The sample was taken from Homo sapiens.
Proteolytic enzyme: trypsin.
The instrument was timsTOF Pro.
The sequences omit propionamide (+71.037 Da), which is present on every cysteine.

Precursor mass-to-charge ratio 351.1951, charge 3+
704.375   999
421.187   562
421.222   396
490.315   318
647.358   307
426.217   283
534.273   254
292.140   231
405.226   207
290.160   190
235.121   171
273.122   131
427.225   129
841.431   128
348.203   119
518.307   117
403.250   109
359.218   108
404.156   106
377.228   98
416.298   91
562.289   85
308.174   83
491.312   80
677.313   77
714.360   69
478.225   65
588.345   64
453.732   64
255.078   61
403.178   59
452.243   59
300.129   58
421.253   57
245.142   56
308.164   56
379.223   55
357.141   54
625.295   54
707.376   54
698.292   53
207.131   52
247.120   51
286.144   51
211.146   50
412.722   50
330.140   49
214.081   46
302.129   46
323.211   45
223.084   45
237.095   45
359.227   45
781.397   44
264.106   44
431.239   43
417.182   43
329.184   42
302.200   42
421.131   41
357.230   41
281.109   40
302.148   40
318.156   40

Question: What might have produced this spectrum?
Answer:
  IPHGLIMDR - secure

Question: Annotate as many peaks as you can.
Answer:
- 704.375: y6
- 421.187: y3
- 421.222: y7++
- 490.315: a5
- 647.358: y5
- 534.273: y4
- 292.140: int. PHG
- 405.226: b4
- 235.121: int. PH
- 273.122: y2-NH3
- 841.431: y7
- 348.203: b3
- 518.307: b5
- 404.156: y3-NH3
- 377.228: a4
- 308.174: int. HGL
- 403.178: y3-H2O
- 211.146: b2